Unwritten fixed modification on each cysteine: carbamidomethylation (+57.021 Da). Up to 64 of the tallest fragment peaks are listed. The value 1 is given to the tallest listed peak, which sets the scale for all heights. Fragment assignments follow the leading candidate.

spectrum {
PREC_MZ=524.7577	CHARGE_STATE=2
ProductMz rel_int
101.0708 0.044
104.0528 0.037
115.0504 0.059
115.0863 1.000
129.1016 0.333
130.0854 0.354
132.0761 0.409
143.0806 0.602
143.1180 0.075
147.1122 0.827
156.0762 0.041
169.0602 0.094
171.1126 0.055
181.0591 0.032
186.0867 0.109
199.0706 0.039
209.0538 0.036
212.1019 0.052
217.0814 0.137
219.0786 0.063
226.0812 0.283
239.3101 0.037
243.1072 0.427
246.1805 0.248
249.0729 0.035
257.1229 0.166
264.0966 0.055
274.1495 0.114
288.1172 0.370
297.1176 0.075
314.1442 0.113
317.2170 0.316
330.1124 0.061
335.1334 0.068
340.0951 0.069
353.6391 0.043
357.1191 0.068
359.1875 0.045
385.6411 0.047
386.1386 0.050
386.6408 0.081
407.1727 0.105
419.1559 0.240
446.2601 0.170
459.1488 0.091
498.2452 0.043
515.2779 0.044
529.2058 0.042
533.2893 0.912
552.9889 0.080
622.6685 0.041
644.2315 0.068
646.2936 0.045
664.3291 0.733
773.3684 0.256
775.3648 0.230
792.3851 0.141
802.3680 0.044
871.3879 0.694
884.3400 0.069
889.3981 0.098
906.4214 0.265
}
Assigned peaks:
- 115.0863: a2
- 533.2893: y5
- 147.1122: y1
- 664.3291: y6
- 143.0806: b2
- 243.1072: internal-NQ
- 288.1172: internal-SEA
- 130.0854: y1-NH3
- 129.1016: y1-H2O
- 317.2170: y3
- 906.4214: y8
- 246.1805: y2
- 419.1559: internal-MSEA
- 775.3648: y7-NH3
- 446.2601: y4
- 257.1229: b3
- 792.3851: y7
- 217.0814: internal-SE
- 314.1442: internal-ANQ
- 186.0867: internal-AN
- 889.3981: y8-NH3
- 143.1180: internal-AV-CO
- 219.0786: internal-MS
- 171.1126: internal-AV
- 101.0708: Imm-Q
- 515.2779: y5-H2O
- 199.0706: internal-SE-H2O
- 104.0528: Imm-M
Top candidate: AANQMSEAVK
Confidence: very high, 99%
PTMs: none | Theoretical neutral mass: 1047.5019 Da | Precursor mass error: -1.0 ppm | Share of listed intensity explained: 70% | Bond coverage: 8 of 9 | Measured neutral mass: 1047.501 Da | Stretches of unproven order: none

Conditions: The proteins underwent trypsin digestion. Mass spectrometer: Q Exactive. Fragment m/z values are singly charged equivalents where a charge could be assigned, and as recorded otherwise.